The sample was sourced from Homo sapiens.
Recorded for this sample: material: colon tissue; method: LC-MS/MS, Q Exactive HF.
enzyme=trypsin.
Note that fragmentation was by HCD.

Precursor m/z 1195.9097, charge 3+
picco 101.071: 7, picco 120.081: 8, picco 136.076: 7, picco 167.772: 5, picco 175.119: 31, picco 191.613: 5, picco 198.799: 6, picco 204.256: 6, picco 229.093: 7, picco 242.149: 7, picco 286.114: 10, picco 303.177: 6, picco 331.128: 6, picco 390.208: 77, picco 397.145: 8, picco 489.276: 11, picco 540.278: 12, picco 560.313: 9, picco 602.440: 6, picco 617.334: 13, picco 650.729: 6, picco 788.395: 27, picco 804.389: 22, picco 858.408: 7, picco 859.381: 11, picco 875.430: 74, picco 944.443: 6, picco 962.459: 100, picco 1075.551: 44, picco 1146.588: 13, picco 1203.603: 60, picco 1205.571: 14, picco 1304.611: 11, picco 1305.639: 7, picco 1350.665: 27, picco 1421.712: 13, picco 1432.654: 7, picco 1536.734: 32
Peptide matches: {"(ac)-M(ox)TGGLQTYASDQVQNNGLIDAFGALSSGNGAVSQR": "strong, 90%"}
Molecular formula: C149H237N45O56S
Calculated monoisotopic mass: 3584.6802 Da
Bonds covered: 15 of 34
From protein: Calcium-activated chloride channel regulator 1 (CLCA1, A8K7I4)
Residues: 451-485
Organism: Homo sapiens
Observed mass: 3584.707 Da
Order taken from the database: M1-I19, G28-N29
Explained peaks: 175.119: y1, 303.177: y2, 390.208: y3, 489.276: y4, 560.313: y5, 617.334: y6, 788.395: y8, 875.430: y9, 962.459: y10, 1075.551: y11, 1146.588: y12, 1203.603: y13, 1350.665: y14, 1421.712: y15, 1536.734: y16, 858.408: y9-17, 944.443: y10-18, 229.093: internal NN, 242.149: internal LQ, 286.114: internal NNG, 101.071: immonium Q, 120.081: immonium F, 136.076: immonium Y